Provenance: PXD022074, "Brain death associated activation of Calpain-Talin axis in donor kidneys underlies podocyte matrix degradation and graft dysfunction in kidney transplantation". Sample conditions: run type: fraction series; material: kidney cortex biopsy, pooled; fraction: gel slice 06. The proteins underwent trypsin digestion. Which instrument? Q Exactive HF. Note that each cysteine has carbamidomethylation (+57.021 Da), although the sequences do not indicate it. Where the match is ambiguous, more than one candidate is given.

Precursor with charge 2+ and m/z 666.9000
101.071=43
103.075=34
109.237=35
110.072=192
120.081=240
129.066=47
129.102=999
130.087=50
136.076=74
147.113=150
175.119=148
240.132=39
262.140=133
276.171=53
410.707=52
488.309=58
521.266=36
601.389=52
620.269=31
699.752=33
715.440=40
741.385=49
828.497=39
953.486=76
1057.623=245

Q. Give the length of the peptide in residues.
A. 11 residues in total.

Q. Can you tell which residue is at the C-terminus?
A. Residue: lysine (K).

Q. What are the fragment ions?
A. 147.11 is y1 | 262.14 is y2 | 488.31 is y4 | 601.39 is y5 | 715.44 is y6 | 1057.62 is y9 | 276.17 is b2 | 129.10 is y1-H2O | 130.09 is y1-NH3 | 101.07 is imm. Q | 120.08 is imm. F

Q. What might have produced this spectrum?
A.
* FKTQLNLLLDK (confidence 99%)

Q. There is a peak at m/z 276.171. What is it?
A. m/z 276.171 is due to b2, that is, the first 2 residues (FK), charge 1+.

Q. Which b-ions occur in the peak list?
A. b2.